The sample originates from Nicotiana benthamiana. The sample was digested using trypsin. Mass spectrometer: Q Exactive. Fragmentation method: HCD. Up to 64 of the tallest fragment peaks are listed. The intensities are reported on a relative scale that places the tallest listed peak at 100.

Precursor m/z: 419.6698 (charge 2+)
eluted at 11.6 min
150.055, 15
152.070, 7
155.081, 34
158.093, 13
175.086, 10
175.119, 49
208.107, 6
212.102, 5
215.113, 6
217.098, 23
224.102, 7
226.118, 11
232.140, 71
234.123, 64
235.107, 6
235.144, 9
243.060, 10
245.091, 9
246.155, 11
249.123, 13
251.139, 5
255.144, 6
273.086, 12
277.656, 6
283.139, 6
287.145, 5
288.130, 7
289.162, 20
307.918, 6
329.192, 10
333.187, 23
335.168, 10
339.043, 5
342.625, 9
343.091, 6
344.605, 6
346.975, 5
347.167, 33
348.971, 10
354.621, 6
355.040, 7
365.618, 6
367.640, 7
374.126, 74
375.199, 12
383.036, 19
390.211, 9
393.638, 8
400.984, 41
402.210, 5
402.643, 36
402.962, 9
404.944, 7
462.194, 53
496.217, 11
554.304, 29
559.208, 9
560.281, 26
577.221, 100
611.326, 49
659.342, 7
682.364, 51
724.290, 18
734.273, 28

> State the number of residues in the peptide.
Number of residues: 7.

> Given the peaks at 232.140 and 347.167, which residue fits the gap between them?
With a residue mass of 115.027, aspartate (D) matches the gap of 115.027.

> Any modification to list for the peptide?
The answer is no.

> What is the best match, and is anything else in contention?
NFDDDGR (0.99)

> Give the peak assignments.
[(175.12, "y1"), (232.14, "y2"), (347.17, "y3"), (462.19, "y4"), (577.22, "y5"), (724.29, "y6"), (158.09, "y1-NH3"), (215.11, "y2-NH3"), (559.21, "y5-H2O"), (245.09, "b2-NH3"), (234.12, "a2")]

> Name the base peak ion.
The identity of the m/z 577.221 peak is y5: the last 5 residues (DDDGR), charge 1+.

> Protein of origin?
Amino acid permease 6-like (LOC104240438, A0A1U7Y2W1, Nicotiana sylvestris), residues 24 to 30 (not unique: other genes encoding it, 2).